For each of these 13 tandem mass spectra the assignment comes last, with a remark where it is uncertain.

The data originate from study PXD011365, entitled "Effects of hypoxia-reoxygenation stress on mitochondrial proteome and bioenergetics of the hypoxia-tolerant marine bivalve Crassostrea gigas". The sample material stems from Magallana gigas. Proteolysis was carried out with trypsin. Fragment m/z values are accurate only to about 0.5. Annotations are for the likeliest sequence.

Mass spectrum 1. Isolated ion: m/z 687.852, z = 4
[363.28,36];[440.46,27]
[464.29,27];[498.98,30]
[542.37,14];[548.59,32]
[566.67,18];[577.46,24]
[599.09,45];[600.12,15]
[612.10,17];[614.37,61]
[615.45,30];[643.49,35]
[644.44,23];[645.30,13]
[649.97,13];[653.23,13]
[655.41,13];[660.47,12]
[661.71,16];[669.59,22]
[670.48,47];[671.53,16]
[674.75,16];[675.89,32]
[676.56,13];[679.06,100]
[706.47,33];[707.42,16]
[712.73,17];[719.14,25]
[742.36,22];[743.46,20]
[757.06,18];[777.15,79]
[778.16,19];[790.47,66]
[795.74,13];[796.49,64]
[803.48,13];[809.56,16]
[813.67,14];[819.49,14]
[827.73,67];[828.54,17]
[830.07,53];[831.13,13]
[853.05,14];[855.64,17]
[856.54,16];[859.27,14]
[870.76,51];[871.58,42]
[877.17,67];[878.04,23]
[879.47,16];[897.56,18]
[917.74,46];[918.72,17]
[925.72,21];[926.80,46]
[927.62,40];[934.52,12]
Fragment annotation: 363.28 y(3), 464.29 y(4), 577.46 y(5), 614.37 b(6), 615.45 b(6) isotope, 675.89 b(14)++, 706.47 y(6), 707.42 y(6) isotope, 777.15 y(14)++, 819.49 y(7), 827.73 y(15)++, 877.17 y(16)++, 897.56 b(9), 926.80 y(17)++, 934.52 y(8)
First choice: FQAPAVPSVVVTPGAEYTDIELTGMR
P(correct): 90%
Chemical formula: C123H194N30O39S | Share of listed intensity explained: 31% | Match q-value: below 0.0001 | Order taken from the database: F1-V6, P7-V9, P13-G14, A15-T18, G24-R26

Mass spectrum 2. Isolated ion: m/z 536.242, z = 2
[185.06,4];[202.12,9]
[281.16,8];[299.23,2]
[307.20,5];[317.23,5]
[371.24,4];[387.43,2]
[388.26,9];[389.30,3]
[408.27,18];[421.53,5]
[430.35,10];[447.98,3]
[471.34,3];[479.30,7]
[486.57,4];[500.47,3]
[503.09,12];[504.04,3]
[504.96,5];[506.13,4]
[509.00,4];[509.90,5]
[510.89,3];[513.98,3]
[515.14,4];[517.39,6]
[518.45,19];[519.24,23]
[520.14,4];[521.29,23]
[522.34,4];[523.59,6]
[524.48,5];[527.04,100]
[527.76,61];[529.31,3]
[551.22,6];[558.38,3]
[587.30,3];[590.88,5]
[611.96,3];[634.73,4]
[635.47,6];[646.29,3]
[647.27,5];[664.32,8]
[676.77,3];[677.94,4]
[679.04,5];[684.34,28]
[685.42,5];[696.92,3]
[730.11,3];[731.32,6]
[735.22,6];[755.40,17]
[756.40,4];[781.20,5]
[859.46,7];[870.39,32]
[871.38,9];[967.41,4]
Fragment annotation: 185.06 b(2)-NH3, 202.12 b(2), 307.20 y(2), 317.23 b(3), 371.24 b(4)-NH3, 388.26 b(4), 389.30 b(4) isotope, 408.27 y(3), 521.29 y(4), 522.34 y(4) isotope, 527.04 precursor-H2O++, 551.22 b(5), 646.29 b(6)-H2O, 647.27 b(6)-NH3, 664.32 b(6), 684.34 y(5), 685.42 y(5) isotope, 755.40 y(6), 756.40 y(6) isotope, 870.39 y(7), 871.38 y(7) isotope
First choice: NSDAYLTC[Carbamidomethyl]K
P(correct): 99%
Chemical formula: C44H70N12O17S | Share of listed intensity explained: 51% | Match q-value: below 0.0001 | Order taken from the database: N1-S2, C8-K9

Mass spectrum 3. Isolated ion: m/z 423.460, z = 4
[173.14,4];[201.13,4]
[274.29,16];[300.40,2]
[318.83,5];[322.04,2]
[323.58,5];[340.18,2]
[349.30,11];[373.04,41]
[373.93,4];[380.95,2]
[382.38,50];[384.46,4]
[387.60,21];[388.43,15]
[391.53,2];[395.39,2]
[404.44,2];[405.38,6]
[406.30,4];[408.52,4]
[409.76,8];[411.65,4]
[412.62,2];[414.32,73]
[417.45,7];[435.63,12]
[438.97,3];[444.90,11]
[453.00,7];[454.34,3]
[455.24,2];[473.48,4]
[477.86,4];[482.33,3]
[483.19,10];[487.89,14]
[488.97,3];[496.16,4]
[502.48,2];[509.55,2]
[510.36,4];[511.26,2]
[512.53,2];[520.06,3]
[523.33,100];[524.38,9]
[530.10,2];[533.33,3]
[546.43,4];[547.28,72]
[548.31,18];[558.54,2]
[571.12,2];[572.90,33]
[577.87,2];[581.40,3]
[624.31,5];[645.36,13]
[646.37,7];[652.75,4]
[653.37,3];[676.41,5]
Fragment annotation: 274.29 y(2), 382.38 b(10)+++, 435.63 b(11)+++, 487.89 b(8)++ or y(8)++, 523.33 b(9)++, 547.28 y(4), 548.31 y(4) isotope, 572.90 b(10)++
First choice: IHDHDVPC[Carbamidomethyl]AVC[Carbamidomethyl]LVR
P(correct): 65%
Other possibilities: LHDHDVPC[Carbamidomethyl]AVC[Carbamidomethyl]LVR - 25%
I/L variants: identical fragment masses.

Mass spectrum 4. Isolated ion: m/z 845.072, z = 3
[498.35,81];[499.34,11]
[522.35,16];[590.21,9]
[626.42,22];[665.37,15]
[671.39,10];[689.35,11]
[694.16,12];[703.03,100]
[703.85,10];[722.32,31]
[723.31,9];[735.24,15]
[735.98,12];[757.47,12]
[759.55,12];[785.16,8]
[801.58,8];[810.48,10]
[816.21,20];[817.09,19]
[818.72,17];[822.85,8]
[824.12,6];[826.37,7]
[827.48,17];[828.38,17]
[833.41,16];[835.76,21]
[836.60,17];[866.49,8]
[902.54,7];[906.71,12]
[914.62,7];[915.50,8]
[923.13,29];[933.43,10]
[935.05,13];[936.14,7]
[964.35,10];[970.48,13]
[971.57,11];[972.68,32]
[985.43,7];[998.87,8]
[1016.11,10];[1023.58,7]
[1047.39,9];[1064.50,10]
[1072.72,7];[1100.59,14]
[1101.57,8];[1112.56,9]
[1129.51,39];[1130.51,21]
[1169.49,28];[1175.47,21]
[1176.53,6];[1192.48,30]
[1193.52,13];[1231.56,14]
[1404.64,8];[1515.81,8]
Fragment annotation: 590.21 b(6), 665.37 y(7), 689.35 b(7), 703.03 y(15)++, 722.32 y(8), 723.31 y(8) isotope, 759.55 y(16)++, 902.54 b(9), 906.71 b(18)++, 923.13 y(19)++, 935.05 b(19)++, 964.35 y(10), 972.68 y(20)++, 998.87 b(21)++, 1072.72 b(22)++, 1112.56 b(11)-NH3, 1129.51 b(11) or b(24)++, 1404.64 y(15)
First choice: GSDC[Carbamidomethyl]GIVNVNIPTNGAEIGGAFGGEK
P(correct): 90%
Chemical formula: C106H169N31O39S | Share of listed intensity explained: 35% | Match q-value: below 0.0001 | Order taken from the database: G1-I6, N8-V9, P12-A16, E17-I18, G20-A21, G23-K26

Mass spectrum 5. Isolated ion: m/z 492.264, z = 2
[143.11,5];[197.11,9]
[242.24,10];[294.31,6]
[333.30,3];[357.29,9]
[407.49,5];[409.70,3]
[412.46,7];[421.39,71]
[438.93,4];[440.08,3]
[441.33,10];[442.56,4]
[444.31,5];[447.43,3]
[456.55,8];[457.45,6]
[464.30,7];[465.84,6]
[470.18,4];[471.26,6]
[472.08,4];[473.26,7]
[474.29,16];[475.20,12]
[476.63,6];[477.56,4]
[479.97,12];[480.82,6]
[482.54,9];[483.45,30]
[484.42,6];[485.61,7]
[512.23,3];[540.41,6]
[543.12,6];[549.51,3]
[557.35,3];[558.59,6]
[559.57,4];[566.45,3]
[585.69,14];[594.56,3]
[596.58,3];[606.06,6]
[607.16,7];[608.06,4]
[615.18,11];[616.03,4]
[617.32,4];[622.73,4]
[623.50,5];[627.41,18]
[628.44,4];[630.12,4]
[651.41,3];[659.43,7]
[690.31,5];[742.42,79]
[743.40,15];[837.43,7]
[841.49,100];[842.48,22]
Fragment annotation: 143.11 b(2), 242.24 b(3), 294.31 y(2), 357.29 b(4), 421.39 y(7)++, 441.33 y(3), 444.31 b(5), 483.45 precursor-H2O++, 540.41 y(4), 627.41 y(5), 628.44 y(5) isotope, 690.31 b(7), 742.42 y(6), 743.40 y(6) isotope, 837.43 b(8), 841.49 y(7), 842.48 y(7) isotope
First choice: AAVDSVFFK
P(correct): 99%
Chemical formula: C47H70N10O13 | Share of listed intensity explained: 59% | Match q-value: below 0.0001 | Order taken from the database: none

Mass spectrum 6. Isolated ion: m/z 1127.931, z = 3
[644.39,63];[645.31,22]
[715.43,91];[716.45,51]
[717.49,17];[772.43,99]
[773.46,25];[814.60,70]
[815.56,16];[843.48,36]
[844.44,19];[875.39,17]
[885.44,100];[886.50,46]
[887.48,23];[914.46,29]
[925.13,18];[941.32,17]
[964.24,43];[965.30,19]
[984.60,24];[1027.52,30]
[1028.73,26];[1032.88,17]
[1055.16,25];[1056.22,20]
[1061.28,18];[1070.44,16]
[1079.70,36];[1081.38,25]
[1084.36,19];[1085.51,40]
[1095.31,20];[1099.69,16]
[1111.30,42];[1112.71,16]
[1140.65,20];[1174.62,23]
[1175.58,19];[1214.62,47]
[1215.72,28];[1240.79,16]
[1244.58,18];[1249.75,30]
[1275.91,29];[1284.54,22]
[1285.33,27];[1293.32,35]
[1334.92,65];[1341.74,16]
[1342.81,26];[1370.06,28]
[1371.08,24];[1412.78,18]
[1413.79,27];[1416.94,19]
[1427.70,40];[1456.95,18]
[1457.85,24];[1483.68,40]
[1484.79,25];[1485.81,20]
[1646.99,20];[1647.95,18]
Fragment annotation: 644.39 y(5), 645.31 y(5) isotope, 715.43 y(6), 716.45 y(6) isotope, 814.60 y(7), 815.56 y(7) isotope, 885.44 y(8), 886.50 y(8) isotope, 984.60 y(9), 1085.51 y(10), 1214.62 y(11), 1215.72 y(11) isotope, 1284.54 b(25)++, 1342.81 y(26)-H2O++, 1370.06 b(27)++, 1427.70 y(13)
First choice: LKPPFPADVGVFGC[Carbamidomethyl]PTTVANVETVAVAPVIC[Carbamidomethyl]R
P(correct): 90%
Chemical formula: C153H245N39O43S2 | Share of listed intensity explained: 37% | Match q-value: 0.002 | Order taken from the database: L1-A19, N20-V21, P28-R32

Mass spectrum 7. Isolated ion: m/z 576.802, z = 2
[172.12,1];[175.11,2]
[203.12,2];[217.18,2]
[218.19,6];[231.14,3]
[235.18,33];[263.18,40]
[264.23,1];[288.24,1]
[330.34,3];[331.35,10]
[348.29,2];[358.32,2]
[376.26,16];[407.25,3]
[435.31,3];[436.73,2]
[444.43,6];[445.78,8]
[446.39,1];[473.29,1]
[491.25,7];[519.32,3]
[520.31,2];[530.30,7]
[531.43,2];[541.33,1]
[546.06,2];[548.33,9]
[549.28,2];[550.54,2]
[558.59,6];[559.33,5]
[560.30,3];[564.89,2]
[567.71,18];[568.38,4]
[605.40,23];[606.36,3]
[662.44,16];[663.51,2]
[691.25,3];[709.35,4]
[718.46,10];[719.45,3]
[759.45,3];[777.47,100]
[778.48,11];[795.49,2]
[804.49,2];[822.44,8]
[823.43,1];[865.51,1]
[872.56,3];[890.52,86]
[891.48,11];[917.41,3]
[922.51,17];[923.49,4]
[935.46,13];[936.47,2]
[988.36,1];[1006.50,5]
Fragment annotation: 218.19 y(2), 235.18 a(2), 263.18 b(2), 331.35 y(3), 358.32 b(3)-H2O, 376.26 b(3), 444.43 y(4), 445.78 y(8)++, 491.25 b(4), 519.32 y(9)++, 567.71 precursor-H2O++, 662.44 y(6), 663.51 y(6) isotope, 691.25 b(6)-H2O, 709.35 b(6), 759.45 y(7)-H2O, 777.47 y(7), 778.48 y(7) isotope, 822.44 b(7), 823.43 b(7) isotope, 872.56 y(8)-H2O, 890.52 y(8), 891.48 y(8) isotope, 917.41 b(8)-H2O, 935.46 b(8), 936.47 b(8) isotope, 1006.50 b(9)
First choice: DFIDSMLIAK
P(correct): 99%
Chemical formula: C52H85N11O16S | Share of listed intensity explained: 75% | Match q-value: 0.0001 | Order taken from the database: S5-M6

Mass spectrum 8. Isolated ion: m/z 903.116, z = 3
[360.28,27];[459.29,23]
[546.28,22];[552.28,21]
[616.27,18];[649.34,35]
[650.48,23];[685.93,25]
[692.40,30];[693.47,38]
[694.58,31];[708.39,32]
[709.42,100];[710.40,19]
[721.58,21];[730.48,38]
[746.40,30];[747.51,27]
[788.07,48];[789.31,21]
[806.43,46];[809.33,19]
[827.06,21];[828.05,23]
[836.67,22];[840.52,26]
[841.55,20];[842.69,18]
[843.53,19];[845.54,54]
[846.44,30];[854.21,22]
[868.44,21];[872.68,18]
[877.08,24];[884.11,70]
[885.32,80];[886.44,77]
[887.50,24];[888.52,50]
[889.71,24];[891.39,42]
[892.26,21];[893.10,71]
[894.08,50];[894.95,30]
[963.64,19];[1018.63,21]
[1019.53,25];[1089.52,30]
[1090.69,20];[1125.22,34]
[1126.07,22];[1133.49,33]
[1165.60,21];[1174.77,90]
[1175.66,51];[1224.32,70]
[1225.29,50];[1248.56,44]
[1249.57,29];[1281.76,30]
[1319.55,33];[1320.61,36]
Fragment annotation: 360.28 y(3), 459.29 y(4), 685.93 b(14)-H2O++, 693.47 y(6), 730.48 b(15)++, 788.07 b(16)++, 840.52 b(8), 845.54 b(17)++, 891.39 y(17)++, 1018.63 y(9), 1089.52 b(21)++, 1125.22 b(22)++, 1133.49 y(10), 1165.60 b(23)-H2O++, 1174.77 b(23)++, 1224.32 b(24)++, 1248.56 y(11), 1249.57 y(11) isotope, 1319.55 y(12)
First choice: TSAKEPLLSSESSAADDIPDYAVVNK
P(correct): 90%
Chemical formula: C116H187N29O45 | Share of listed intensity explained: 33% | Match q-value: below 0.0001 | Order taken from the database: T1-L8, S10-A14, I18-D20, N25-K26

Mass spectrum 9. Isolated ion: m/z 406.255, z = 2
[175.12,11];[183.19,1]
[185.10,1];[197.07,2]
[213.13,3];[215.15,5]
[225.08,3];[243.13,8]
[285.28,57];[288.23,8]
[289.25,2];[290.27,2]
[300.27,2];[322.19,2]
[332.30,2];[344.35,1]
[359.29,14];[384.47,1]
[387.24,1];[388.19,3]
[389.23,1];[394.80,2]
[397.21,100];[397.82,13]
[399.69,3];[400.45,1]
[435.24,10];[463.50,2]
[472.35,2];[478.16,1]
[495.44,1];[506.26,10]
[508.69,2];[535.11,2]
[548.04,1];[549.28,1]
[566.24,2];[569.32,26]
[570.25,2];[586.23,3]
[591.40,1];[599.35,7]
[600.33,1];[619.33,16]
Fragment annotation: 175.12 y(1), 215.15 a(2), 225.08 b(2)-H2O, 243.13 b(2), 285.28 y(5)++, 288.23 y(2), 322.19 b(3)-H2O, 359.29 y(3), 397.21 precursor-H2O++, 435.24 b(4)-H2O, 472.35 y(4), 506.26 b(5)-H2O, 569.32 y(5), 570.25 y(5) isotope, 619.33 b(6)-H2O
First choice: ELPIAIR
P(correct): 99%
Chemical formula: C37H66N10O10 | Share of listed intensity explained: 80% | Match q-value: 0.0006 | Order taken from the database: E1-L2

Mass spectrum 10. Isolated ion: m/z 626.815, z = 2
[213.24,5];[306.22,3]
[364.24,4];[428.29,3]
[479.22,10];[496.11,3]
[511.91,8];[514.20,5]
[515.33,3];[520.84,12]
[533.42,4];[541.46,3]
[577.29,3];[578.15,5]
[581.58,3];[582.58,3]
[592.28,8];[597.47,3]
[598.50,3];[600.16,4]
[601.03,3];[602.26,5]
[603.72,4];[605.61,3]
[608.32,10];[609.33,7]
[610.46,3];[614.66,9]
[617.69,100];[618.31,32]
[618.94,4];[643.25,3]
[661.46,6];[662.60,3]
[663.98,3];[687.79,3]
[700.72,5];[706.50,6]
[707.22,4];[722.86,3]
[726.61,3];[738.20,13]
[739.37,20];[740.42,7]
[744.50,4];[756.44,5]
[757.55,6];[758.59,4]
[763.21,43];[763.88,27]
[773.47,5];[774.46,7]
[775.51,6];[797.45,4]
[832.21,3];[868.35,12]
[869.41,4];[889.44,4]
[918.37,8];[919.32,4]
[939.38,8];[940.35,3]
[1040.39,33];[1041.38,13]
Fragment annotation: 213.24 b(2), 364.24 y(3), 479.22 y(4), 514.20 b(5), 520.84 y(9)++, 577.29 y(10)++, 592.28 y(5), 617.69 precursor-H2O++, 661.46 b(6), 662.60 b(6) isotope, 739.37 y(6), 740.42 y(6) isotope, 756.44 b(7)-H2O, 774.46 b(7), 868.35 y(7), 869.41 y(7) isotope, 889.44 b(8), 939.38 y(8), 940.35 y(8) isotope, 1040.39 y(9), 1041.38 y(9) isotope
First choice: VLTAEFIDGC[Carbamidomethyl]K
P(correct): 99%
Chemical formula: C55H89N13O18S | Share of listed intensity explained: 48% | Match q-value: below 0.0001 | Order taken from the database: G9-K11

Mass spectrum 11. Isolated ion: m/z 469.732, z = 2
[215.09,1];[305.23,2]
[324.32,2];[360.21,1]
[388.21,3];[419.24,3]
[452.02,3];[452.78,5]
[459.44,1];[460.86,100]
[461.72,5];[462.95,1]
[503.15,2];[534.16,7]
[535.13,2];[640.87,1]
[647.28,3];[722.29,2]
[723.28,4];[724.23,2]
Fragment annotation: 388.21 b(3)-NH3, 419.24 y(4), 460.86 precursor-H2O++, 534.16 y(5), 535.13 y(5) isotope, 647.28 y(6)
First choice: QYLDNSAK
P(correct): 99%
Chemical formula: C40H63N11O15 | Share of listed intensity explained: 79% | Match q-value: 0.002 | Order taken from the database: Q1-Y2, N5-K8

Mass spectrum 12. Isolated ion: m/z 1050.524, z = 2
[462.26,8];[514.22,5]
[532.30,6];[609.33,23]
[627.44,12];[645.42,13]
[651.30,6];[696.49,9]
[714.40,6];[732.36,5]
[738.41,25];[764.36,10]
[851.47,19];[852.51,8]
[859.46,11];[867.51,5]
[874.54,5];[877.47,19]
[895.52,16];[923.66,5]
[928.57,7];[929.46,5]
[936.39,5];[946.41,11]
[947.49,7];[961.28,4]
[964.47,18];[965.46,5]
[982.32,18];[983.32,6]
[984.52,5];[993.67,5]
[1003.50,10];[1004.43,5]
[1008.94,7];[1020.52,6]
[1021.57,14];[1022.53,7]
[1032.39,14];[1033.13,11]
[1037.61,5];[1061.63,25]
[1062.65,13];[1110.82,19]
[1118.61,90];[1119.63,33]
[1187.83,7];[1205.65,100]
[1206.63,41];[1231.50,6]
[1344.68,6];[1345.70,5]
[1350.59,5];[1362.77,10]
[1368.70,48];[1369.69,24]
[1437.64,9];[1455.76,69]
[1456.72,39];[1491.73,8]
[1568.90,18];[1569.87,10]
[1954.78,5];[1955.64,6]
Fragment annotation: 462.26 y(4), 514.22 b(5)-H2O, 532.30 b(5), 609.33 y(5), 627.44 b(6)-H2O, 645.42 b(6), 714.40 b(7)-H2O, 732.36 b(7), 738.41 y(6), 851.47 y(7), 852.51 y(7) isotope, 867.51 a(8), 877.47 b(8)-H2O, 895.52 b(8), 964.47 y(8) or b(9)-H2O, 982.32 b(9), 983.32 b(9) isotope, 1021.57 b(10)-H2O, 1022.53 b(10)-H2O isotope, 1061.63 y(9), 1062.65 y(9) isotope, 1118.61 y(10), 1119.63 y(10) isotope, 1205.65 y(11), 1206.63 y(11) isotope, 1231.50 b(12)-H2O, 1344.68 b(13)-H2O, 1350.59 y(12)-H2O, 1362.77 b(13), 1368.70 y(12), 1369.69 y(12) isotope, 1455.76 y(13), 1456.72 y(13) isotope, 1491.73 b(14), 1568.90 y(14), 1569.87 y(14) isotope
First choice: TSDDLLSYSGPILEFSDIK
P(correct): 99%
Chemical formula: C94H146N20O34 | Share of listed intensity explained: 79% | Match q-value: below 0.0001 | Order taken from the database: T1-L5, P11-I12, S16-K19

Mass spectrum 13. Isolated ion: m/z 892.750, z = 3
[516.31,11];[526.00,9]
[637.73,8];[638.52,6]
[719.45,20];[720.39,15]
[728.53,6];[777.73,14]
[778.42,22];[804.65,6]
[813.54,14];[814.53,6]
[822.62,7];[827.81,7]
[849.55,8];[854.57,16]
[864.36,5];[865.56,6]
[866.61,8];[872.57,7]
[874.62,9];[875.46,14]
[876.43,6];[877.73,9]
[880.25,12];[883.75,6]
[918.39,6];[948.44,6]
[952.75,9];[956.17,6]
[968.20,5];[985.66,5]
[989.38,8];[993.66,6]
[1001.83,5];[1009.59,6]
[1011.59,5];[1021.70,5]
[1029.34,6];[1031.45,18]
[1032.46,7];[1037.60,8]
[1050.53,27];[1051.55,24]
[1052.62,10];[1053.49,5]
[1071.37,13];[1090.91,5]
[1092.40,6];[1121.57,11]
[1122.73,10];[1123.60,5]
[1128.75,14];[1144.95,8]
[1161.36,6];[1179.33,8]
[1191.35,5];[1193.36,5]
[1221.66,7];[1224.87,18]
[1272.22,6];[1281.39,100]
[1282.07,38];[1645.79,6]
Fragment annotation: 516.31 b(9)++, 918.39 b(8), 1031.45 b(9), 1032.46 b(9) isotope, 1071.37 b(19)++, 1128.75 b(10), 1224.87 y(21)++ or b(21)++, 1281.39 y(22)++ or b(22)++, 1645.79 y(14)
First choice: DLKDYPDAIPNFVMSSFAEFC[Carbamidomethyl]IP
P(correct): 90%
Chemical formula: C123H178N26O37S2 | Share of listed intensity explained: 27% | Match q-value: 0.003 | Order taken from the database: D1-A8, N11-E19, F20-P23